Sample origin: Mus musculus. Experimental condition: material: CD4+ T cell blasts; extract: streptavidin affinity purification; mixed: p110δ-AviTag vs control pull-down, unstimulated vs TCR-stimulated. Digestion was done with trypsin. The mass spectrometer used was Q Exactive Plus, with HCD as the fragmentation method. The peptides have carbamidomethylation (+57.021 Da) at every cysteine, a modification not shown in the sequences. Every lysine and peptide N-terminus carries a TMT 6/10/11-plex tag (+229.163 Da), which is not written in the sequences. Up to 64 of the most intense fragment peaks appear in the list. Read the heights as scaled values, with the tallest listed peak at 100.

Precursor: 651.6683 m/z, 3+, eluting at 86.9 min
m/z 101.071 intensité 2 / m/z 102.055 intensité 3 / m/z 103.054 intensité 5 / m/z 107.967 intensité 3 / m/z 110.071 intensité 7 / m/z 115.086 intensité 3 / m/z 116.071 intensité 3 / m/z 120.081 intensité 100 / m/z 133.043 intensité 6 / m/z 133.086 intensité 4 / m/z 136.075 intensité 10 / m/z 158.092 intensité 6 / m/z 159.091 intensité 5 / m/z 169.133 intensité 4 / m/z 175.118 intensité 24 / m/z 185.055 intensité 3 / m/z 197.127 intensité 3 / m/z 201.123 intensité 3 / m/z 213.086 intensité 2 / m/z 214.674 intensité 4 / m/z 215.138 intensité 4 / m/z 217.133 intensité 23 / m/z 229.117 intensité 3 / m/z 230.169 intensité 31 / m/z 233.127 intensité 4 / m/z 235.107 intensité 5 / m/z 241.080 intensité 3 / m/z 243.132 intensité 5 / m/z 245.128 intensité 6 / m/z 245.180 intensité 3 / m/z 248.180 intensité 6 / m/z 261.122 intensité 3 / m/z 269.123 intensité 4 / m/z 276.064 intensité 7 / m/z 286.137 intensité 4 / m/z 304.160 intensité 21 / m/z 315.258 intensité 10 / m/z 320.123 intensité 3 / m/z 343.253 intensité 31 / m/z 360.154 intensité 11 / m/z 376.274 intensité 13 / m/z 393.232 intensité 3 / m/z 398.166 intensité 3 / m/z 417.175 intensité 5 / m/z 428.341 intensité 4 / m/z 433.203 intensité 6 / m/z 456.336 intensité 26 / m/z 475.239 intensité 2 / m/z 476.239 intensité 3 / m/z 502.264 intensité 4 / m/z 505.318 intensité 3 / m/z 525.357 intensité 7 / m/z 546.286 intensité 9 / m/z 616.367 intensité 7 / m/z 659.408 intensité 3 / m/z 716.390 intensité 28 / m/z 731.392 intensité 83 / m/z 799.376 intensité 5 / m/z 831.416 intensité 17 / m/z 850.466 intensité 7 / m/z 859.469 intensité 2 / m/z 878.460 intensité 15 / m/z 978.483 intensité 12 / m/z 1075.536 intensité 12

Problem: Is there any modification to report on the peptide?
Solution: No, none to report.

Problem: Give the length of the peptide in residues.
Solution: Residue count: 14.

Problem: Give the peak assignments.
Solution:
ion	m/z
y1	175.12
y2	304.16
y3	433.20
y4	546.29
y6	716.39
y7	831.42
y8	978.48
y9	1075.54
b1	343.25
b2	456.34
b3	616.37
b4	731.39
b5	878.46
y1-NH3	158.09
a1	315.26
a2	428.34
a5	850.47
int LE-CO	215.14
int FP-CO	217.13
int LE	243.13
int FP	245.13
int CD	276.06
int DGL	286.14
int FDG	320.12
int DFP	360.15
int PFDG	417.18
imm(E)	102.06
imm(F)	120.08
imm(C(cam))	133.04
tag ion	230.17

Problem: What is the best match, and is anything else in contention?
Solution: LICDFPFDGLLEER (prob. 99%)

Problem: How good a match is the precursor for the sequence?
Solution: Against the calculated m/z of 651.6712, the error is -4.4 ppm.

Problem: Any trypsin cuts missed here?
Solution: Zero.

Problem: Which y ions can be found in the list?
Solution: y1, y2, y3, y4, y6, y7, y8 and y9.